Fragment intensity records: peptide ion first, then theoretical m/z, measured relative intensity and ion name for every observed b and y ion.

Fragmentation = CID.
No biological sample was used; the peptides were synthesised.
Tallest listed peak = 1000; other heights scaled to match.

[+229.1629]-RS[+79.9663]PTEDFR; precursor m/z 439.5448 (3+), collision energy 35
175.119 = 60 = y1 | 193.639 = 60 = b1^2
219.111 = 10 = y3^2 | 277.138 = 370 = b2^2
283.632 = 10 = y4^2 | 322.187 = 1000 = y2
325.665 = 10 = b3^2 | 334.156 = 20 = y5^2
376.189 = 90 = b4^2 | 382.682 = 230 = y6^2
386.271 = 20 = b1 | 466.181 = 10 = y7^2
498.223 = 970 = b6^2 | 553.270 = 30 = b2
566.257 = 40 = y4 | 571.758 = 40 = b7^2
667.305 = 20 = y5 | 764.357 = 200 = y6

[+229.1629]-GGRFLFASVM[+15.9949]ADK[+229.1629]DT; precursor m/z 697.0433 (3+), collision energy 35
533.306 = 200 = b8^2 | 582.840 = 400 = b9^2
592.350 = 800 = y3 | 656.358 = 600 = b10^2
665.332 = 200 = y10^2 | 749.390 = 1000 = b12^2
778.414 = 400 = y5 | 925.450 = 200 = y6

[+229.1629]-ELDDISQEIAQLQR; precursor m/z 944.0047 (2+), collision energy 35
303.178 = 10 = y2 | 359.213 = 160 = b1
416.262 = 30 = y3 | 587.324 = 620 = b3
615.357 = 140 = y5 | 702.351 = 1000 = b4
728.441 = 220 = y6 | 815.435 = 230 = b5
857.484 = 100 = y7 | 902.467 = 80 = b6
985.543 = 70 = y8 | 1030.525 = 90 = b7
1072.575 = 330 = y9 | 1159.568 = 270 = b8
1185.659 = 760 = y10 | 1272.652 = 160 = b9
1300.686 = 620 = y11 | 1343.689 = 100 = b10
1415.713 = 150 = y12 | 1471.748 = 90 = b11
1528.797 = 160 = y13 | 1584.832 = 50 = b12
1712.890 = 90 = b13

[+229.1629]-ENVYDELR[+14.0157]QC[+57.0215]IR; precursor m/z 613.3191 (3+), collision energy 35
175.119 = 20 = y1 | 288.203 = 20 = y2
359.213 = 40 = b1 | 373.708 = 10 = y5^2
430.250 = 1000 = y6^2 | 448.234 = 60 = y3
473.256 = 80 = b2 | 494.771 = 600 = y7^2
552.285 = 20 = y8^2 | 572.324 = 200 = b3
576.292 = 170 = y4 | 631.833 = 60 = b8^2
633.817 = 20 = y9^2 | 683.351 = 20 = y10^2
695.862 = 50 = b9^2 | 735.387 = 70 = b4
740.372 = 100 = y11^2 | 775.877 = 240 = b10^2
832.419 = 220 = b11^2 | 850.414 = 560 = b5
979.457 = 370 = b6 | 988.536 = 10 = y7
1092.541 = 40 = b7

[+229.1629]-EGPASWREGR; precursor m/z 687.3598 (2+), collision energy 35
232.140 = 200 = y2 | 359.213 = 420 = b1
361.183 = 60 = y3 | 416.234 = 80 = b2
479.746 = 20 = y8^2 | 507.272 = 80 = b7^2
508.257 = 1000 = y9^2 | 517.284 = 20 = y4
571.793 = 120 = b8^2 | 584.324 = 80 = b4
600.304 = 260 = b9^2 | 671.356 = 200 = b5
703.363 = 40 = y5 | 790.395 = 60 = y6
857.435 = 60 = b6 | 958.485 = 60 = y8
1013.537 = 100 = b7 | 1015.507 = 400 = y9
1142.579 = 440 = b8 | 1199.601 = 120 = b9

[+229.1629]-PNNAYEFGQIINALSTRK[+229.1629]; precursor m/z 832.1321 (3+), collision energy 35
317.216 = 12 = y3^2 | 360.732 = 36 = y4^2
376.276 = 357 = y1 | 417.274 = 48 = y5^2
441.266 = 83 = b2 | 452.793 = 48 = y6^2
509.814 = 60 = y7^2 | 532.377 = 71 = y2
555.309 = 179 = b3 | 566.356 = 119 = y8^2
622.898 = 143 = y9^2 | 626.346 = 393 = b4
633.424 = 95 = y3 | 686.927 = 83 = y10^2
715.438 = 262 = y11^2 | 720.457 = 214 = y4
788.972 = 524 = y12^2 | 789.409 = 738 = b5
833.541 = 24 = y5 | 853.494 = 190 = y13^2
904.578 = 167 = y6 | 918.452 = 1000 = b6
935.025 = 381 = y14^2 | 970.544 = 310 = y15^2
1018.621 = 524 = y7 | 1027.565 = 214 = y16^2
1060.060 = 274 = b17^2 | 1065.520 = 167 = b7
1084.587 = 95 = y17^2 | 1122.542 = 143 = b8
1131.705 = 381 = y8 | 1244.789 = 119 = y9
1250.600 = 262 = b9 | 1363.684 = 143 = b10
1372.847 = 12 = y10 | 1429.869 = 95 = y11
1476.768 = 71 = b11 | 1576.937 = 48 = y12
1705.980 = 24 = y13

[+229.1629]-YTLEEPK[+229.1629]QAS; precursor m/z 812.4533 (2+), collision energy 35
393.234 = 130 = b1 | 494.281 = 120 = b2
607.365 = 110 = b3 | 660.384 = 230 = b7^2
662.403 = 30 = y4 | 724.414 = 360 = b8^2
736.408 = 330 = b4 | 759.456 = 1000 = y5
865.450 = 480 = b5 | 888.499 = 220 = y6
962.503 = 20 = b6 | 1017.541 = 160 = y7
1130.625 = 110 = y8 | 1231.673 = 210 = y9
1319.761 = 10 = b7

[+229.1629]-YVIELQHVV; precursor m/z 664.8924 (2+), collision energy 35
354.214 = 40 = y3 | 492.302 = 10 = b2
556.819 = 990 = b7^2 | 595.356 = 20 = y5
605.386 = 20 = b3 | 606.353 = 1000 = b8^2
734.429 = 70 = b4 | 847.513 = 40 = b5
975.571 = 250 = b6

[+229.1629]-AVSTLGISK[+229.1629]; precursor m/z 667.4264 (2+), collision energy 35
301.207 = 560 = b1 | 373.752 = 60 = y5^2
376.276 = 590 = y1 | 400.276 = 550 = b2
424.276 = 20 = y6^2 | 463.308 = 610 = y2
487.308 = 390 = b3 | 517.326 = 130 = y8^2
576.392 = 230 = y3 | 588.355 = 850 = b4
633.413 = 1000 = y4 | 701.440 = 580 = b5
746.497 = 460 = y5 | 758.461 = 270 = b6
847.545 = 420 = y6 | 871.545 = 280 = b7
934.577 = 740 = y7 | 958.577 = 270 = b8
1033.646 = 640 = y8

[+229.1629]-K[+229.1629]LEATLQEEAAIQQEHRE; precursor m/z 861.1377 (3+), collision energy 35
294.218 = 40 = b1^2 | 304.162 = 40 = y2
350.760 = 20 = b2^2 | 415.281 = 120 = b3^2
441.220 = 190 = y3 | 450.800 = 90 = b4^2
470.236 = 20 = y7^2 | 501.323 = 240 = b5^2
505.754 = 50 = y8^2 | 541.273 = 40 = y9^2
557.865 = 170 = b6^2 | 570.263 = 90 = y4
587.428 = 60 = b1 | 605.794 = 30 = y10^2
621.895 = 500 = b7^2 | 670.315 = 40 = y11^2
686.416 = 350 = b8^2 | 698.322 = 190 = y5
700.512 = 40 = b2 | 734.345 = 20 = y12^2
750.937 = 590 = b9^2 | 786.456 = 700 = b10^2
790.887 = 20 = y13^2 | 821.974 = 1000 = b11^2
826.380 = 370 = y6 | 829.555 = 180 = b3
841.411 = 50 = y14^2 | 876.929 = 10 = y15^2
878.516 = 210 = b12^2 | 900.592 = 60 = b4
939.464 = 310 = y7 | 941.451 = 40 = y16^2
942.546 = 170 = b13^2 | 997.993 = 40 = y17^2
1001.640 = 90 = b5 | 1006.575 = 100 = b14^2
1010.501 = 290 = y8 | 1071.096 = 130 = b15^2
1081.538 = 250 = y9 | 1114.724 = 110 = b6
1139.626 = 170 = b16^2 | 1210.581 = 160 = y10
1217.676 = 20 = b17^2 | 1242.782 = 60 = b7
1339.624 = 120 = y11 | 1371.825 = 30 = b8
1467.682 = 50 = y12 | 1500.867 = 30 = b9
1571.905 = 20 = b10 | 1580.766 = 20 = y13
1642.942 = 20 = b11 | 1752.851 = 10 = y15
1756.026 = 20 = b12

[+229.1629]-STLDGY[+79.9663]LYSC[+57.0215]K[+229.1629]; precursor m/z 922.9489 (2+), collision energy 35
317.202 = 40 = b1 | 376.276 = 100 = y1
418.250 = 70 = b2 | 531.334 = 90 = b3
536.306 = 100 = y2 | 623.338 = 140 = y3
646.361 = 1000 = b4 | 703.382 = 30 = b5
786.402 = 110 = y4 | 899.486 = 140 = y5
946.412 = 40 = b6 | 1059.496 = 40 = b7
1142.516 = 30 = y6 | 1199.537 = 730 = y7
1222.559 = 70 = b8 | 1314.564 = 120 = y8
1427.648 = 40 = y9 | 1469.622 = 20 = b10
1528.696 = 30 = y10

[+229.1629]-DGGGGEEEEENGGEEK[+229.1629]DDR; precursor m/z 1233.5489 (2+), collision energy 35
345.197 = 10 = b1 | 516.262 = 10 = b4
573.283 = 20 = b5 | 702.326 = 60 = b6
762.431 = 70 = y4 | 831.368 = 80 = b7
882.890 = 10 = y13^2 | 891.473 = 70 = y5
960.411 = 120 = b8 | 1004.432 = 20 = y16^2
1020.516 = 10 = y6 | 1061.454 = 1000 = y18^2
1077.537 = 30 = y7 | 1089.453 = 160 = b9
1134.559 = 280 = y8 | 1146.493 = 380 = b18^2
1218.496 = 50 = b10 | 1248.602 = 70 = y9
1332.539 = 70 = b11 | 1377.644 = 70 = y10
1389.560 = 20 = b12 | 1446.582 = 20 = b13
1506.687 = 50 = y11 | 1575.624 = 60 = b14
1635.730 = 50 = y12 | 1704.667 = 50 = b15
1764.772 = 30 = y13

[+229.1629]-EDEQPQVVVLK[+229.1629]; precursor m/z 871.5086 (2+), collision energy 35
359.213 = 90 = b1 | 376.276 = 290 = y1
474.240 = 540 = b2 | 489.360 = 310 = y2
506.342 = 10 = y7^2 | 588.428 = 310 = y3
603.282 = 370 = b3 | 687.497 = 300 = y4
731.341 = 910 = b4 | 786.565 = 130 = y5
828.394 = 60 = b5 | 914.624 = 50 = y6
956.452 = 190 = b6 | 1011.676 = 1000 = y7
1055.521 = 300 = b7 | 1139.735 = 170 = y8
1154.589 = 300 = b8 | 1253.657 = 270 = b9
1268.778 = 260 = y9 | 1366.742 = 190 = b10
1383.804 = 90 = y10

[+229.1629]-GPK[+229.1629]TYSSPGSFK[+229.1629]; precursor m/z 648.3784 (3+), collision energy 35
287.192 = 40 = b1 | 371.255 = 60 = b3^2
376.276 = 180 = y1 | 382.729 = 140 = y5^2
421.779 = 150 = b4^2 | 426.245 = 30 = y6^2
503.310 = 440 = b5^2 | 523.344 = 170 = y2
546.826 = 630 = b6^2 | 590.342 = 1000 = b7^2
601.816 = 20 = y9^2 | 610.376 = 160 = y3
638.869 = 130 = b8^2 | 667.398 = 300 = y4
710.895 = 170 = b10^2 | 741.502 = 20 = b3
764.450 = 860 = y5 | 780.445 = 10 = y10^2
784.430 = 110 = b11^2 | 828.972 = 130 = y11^2
842.550 = 20 = b4 | 851.482 = 200 = y6
938.514 = 200 = y7 | 1005.613 = 40 = b5
1092.645 = 40 = b6 | 1101.578 = 60 = y8
1179.677 = 80 = b7 | 1202.625 = 30 = y9